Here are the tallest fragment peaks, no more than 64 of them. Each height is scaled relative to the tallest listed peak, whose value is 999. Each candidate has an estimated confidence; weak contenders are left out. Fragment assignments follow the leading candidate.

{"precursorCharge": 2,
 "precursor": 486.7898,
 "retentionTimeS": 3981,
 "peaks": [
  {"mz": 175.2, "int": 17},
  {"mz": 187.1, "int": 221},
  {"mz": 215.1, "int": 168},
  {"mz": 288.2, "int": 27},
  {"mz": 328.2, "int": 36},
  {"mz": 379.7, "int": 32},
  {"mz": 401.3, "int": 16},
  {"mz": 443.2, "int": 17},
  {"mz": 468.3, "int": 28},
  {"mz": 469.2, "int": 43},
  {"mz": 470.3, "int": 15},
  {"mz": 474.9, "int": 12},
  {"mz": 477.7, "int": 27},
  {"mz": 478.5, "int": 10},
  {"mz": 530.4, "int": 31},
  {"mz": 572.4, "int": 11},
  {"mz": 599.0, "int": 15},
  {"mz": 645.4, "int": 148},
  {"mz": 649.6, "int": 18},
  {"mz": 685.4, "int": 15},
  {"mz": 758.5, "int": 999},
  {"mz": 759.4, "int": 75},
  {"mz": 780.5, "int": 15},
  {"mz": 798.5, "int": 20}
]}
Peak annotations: {"175.2": "y(1)", "187.1": "a(2)", "215.1": "b(2)", "288.2": "y(2)", "328.2": "b(3)", "379.7": "y(6)^2", "401.3": "y(3)", "443.2": "b(4)", "477.7": "precursor-H2O^2", "530.4": "y(4)", "572.4": "b(5)", "645.4": "y(5)", "685.4": "b(6)", "758.5": "y(6)", "759.4": "y(6) M+1", "780.5": "b(7)-H2O", "798.5": "b(7)"}
Assignment: TILDELIR (prob. 99%)
Mods: none; Elemental formula: C43H77N11O14; Monoisotopic mass: 971.5651 Da; Intensity explained: 93%; Bond coverage: 6 of 7; Residues the ladder does not order: T1-I2

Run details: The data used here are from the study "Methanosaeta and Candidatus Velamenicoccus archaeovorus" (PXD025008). Recorded for this sample: run type: fraction series; organism: Methanosaeta and Candidatus Velamenicoccus archaeovorus (enrichment culture); material: cells; medium: methanogenic medium with limonene as carbon source; fraction: gel slice 10. Protease used: trypsin. Mass spectrometer LTQ Orbitrap Velos, fragmentation CID. Expect fragment mass errors of up to 0.5 m/z.